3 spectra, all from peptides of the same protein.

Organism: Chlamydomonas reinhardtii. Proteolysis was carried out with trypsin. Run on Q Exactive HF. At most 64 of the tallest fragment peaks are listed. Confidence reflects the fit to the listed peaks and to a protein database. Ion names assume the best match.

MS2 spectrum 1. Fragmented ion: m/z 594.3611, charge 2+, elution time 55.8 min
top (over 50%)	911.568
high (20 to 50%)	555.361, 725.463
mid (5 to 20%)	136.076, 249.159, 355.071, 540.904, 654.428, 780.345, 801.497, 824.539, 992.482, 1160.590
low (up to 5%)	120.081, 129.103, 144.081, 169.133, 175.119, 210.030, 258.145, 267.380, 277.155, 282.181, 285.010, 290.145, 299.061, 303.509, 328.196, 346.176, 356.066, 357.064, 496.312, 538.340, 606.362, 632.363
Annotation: y(9) (911.57), y(7) (725.46), y(5) (555.36), y(6) (654.43), a(2) (249.16), y(8) (824.54), immonium Y (136.08), b(3)-H2O (346.18), y(5)-NH3 (538.34), y(1) (175.12), b(2) (277.16), int(SVA) (258.15), int(PLA) (282.18), y(3)-NH3 (328.20)
First choice: YLSVAVPLAVR (near certain)

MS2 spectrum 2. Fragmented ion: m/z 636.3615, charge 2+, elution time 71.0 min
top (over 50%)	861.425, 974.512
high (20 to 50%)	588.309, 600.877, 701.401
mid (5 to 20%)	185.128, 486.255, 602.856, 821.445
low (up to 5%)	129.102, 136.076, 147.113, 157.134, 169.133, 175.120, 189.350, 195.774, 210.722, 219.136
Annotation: y(8) (861.43), y(9) (974.51), y(7) (701.40), y(6) (588.31), b(2) (185.13), y(1) (175.12), a(2) (157.13)
First choice: LALLC[Carbamidomethyl]LGEIGGR (near certain)

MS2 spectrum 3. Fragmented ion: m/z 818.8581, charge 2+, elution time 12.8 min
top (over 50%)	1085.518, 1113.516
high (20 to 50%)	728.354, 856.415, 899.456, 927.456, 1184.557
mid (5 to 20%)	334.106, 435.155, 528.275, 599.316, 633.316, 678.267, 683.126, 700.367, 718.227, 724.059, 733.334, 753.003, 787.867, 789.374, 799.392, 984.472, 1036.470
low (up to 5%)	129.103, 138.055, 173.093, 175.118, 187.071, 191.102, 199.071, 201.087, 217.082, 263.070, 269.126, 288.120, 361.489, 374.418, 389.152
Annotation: b(11) (1113.52), a(11) (1085.52), b(9) (927.46), b(12) (1184.56), b(6) (728.35), b(8) (856.42), a(9) (899.46), b(10) (984.47), b(7) (799.39), y(4)-H2O (435.16), b(5) (599.32), int(AM[Oxidation]D) (334.11), b(4) (528.28), int(M[Oxidation]D) (263.07), y(3)-H2O (288.12), int(DT) (217.08), int(GE) (187.07), b(2)-NH3 (269.13), int(EA) (201.09), y(2) (191.10), y(2)-H2O (173.09), int(DT-H2O) (199.07)
First choice: ERLEAEAGAGEAM[Oxidation]DTA (near certain)

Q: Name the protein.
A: TATA-binding protein interacting (TIP20) domain-containing protein (CHLRE_03g177053v5, A0A2K3DXH4).

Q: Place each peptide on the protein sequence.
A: YLSVAVPLAVR (273-283), LALLCLGEIGGR (934-945), ERLEAEAGAGEAMDTA (1328-1343).

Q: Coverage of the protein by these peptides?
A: 3% of the protein: 39 of 1343 residues.